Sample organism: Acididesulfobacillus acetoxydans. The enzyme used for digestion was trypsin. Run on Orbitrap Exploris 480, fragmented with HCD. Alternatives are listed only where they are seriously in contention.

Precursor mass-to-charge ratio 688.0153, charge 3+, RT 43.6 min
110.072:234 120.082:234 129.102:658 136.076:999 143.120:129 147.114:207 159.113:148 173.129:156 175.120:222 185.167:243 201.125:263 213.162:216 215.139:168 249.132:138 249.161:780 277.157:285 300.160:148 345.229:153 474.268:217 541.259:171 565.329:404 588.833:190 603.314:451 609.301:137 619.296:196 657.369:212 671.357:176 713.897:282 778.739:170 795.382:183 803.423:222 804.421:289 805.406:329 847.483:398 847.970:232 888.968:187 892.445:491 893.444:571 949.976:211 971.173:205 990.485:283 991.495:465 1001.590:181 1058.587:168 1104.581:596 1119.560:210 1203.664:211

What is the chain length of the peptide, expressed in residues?
Peptide length = 18 residues.

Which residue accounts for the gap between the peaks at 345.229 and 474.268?
For a gap of 129.039, the match is glutamate (E), with residue mass 129.043.

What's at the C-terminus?
Arginine, symbol R.

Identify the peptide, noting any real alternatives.
YLENMAHVLGMSLEELGR
Conf.: 99%

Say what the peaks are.
immonium Y 136.076
a(2)+ 249.161
y(10)+ 1104.581
y(16)++ 893.444
y(9)+ 991.495
y(5)+ 603.314
b(2)+ 277.157
internal SL 201.125
internal VL-CO 185.167
immonium H 110.072
y(1)+ 175.120
y(7)+ 803.423
y(4)+ 474.268
internal VL 213.162
y(17)++ 949.976
y(11)+ 1203.664
internal SL-CO 173.129
y(3)+ 345.229
internal ELG 300.160

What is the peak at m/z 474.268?
Ion: y(4)+. m/z: 474.268. Corresponds to the last 4 residues (ELGR), charge 1+.

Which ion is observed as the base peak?
Identity of m/z 136.076: immonium Y - the immonium ion of tyrosine.

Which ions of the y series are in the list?
y1, y3, y4, y5, y7, y9, y10, y11, y16 and y17.